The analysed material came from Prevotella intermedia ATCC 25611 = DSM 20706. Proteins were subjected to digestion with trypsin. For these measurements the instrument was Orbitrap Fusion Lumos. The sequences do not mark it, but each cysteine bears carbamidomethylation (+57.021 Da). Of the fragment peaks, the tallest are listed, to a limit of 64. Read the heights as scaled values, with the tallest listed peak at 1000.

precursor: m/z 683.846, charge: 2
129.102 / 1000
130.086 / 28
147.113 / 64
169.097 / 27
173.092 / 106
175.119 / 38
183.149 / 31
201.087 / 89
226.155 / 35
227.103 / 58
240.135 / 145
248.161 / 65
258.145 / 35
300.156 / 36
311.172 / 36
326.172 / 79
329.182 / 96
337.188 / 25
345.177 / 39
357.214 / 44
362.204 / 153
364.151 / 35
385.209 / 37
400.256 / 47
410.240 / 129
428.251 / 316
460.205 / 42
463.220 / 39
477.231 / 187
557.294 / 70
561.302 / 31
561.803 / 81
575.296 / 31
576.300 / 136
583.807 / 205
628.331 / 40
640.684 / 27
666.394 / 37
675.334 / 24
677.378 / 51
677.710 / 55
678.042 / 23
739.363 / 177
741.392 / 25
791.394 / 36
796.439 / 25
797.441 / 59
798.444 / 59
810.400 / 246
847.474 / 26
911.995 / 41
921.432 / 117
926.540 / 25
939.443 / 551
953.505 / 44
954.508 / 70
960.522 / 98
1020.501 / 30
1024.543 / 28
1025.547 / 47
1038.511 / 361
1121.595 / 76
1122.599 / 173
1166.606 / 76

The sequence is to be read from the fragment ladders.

The precursor ion (m/z 683.846, charge 2+) has a neutral mass of 1365.677 Da.

y series, read from the C-terminus, starting from water plus a proton (19.018):
y1 147.113: +128.095 = K
y2 248.161: +101.048 = T
y3 362.204: +114.043 = N
y4 477.231: +115.027 = D
y5 576.300: +99.069 = V
y6 739.363: +163.063 = Y
y7 810.400: +71.037 = A
y8 939.443: +129.043 = E
y9 1038.511: +99.068 = V
y10 1166.606: +128.095 = K
Difference between MH+ and the last y ion: 200.08 = maybe A + E; order not shown

b ions, from the N-terminus, starting at a proton (1.007):
b2 201.087: +200.080 = maybe A + E; order not shown
b3 329.182: +128.095 = K
b4 428.251: +99.069 = V
b5 557.294: +129.043 = E
b6 628.331: +71.037 = A
b7 791.394: +163.063 = Y

Sequence with mass gaps: [200.080]KVEAYVDNTK.

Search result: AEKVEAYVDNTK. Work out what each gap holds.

200.080 Da is AE, whose residues add up to 200.080.
The peptide's calculated mass is 1365.678 Da.

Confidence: confident
Annotated peaks: 129.102 = y1-H2O+, 939.443 = y8+, 1038.511 = y9+, 428.251 = b4+, 810.400 = y7+, 583.807 = y10++, 477.231 = y4+, 739.363 = y6+, 362.204 = y3+, 240.135 = EK-H2O internal, 576.300 = y5+, 410.240 = b4-H2O+, 921.432 = y8-H2O+, 173.092 = a2+, 329.182 = b3+, 201.087 = b2+, 1166.606 = y10+, 557.294 = b5+, 248.161 = y2+, 147.113 = y1+, 400.256 = a4+, 357.214 = EKV internal, 460.205 = y4-NH3+, 628.331 = b6+, 345.177 = y3-NH3+, 463.220 = VEAY internal, 311.172 = b3-H2O+, 300.156 = VEA internal, 791.394 = b7+, 364.151 = EAY internal, 258.145 = EK internal, 575.296 = y10-NH3++, 1020.501 = y9-H2O+, 130.086 = y1-NH3+, 675.334 = p-NH3++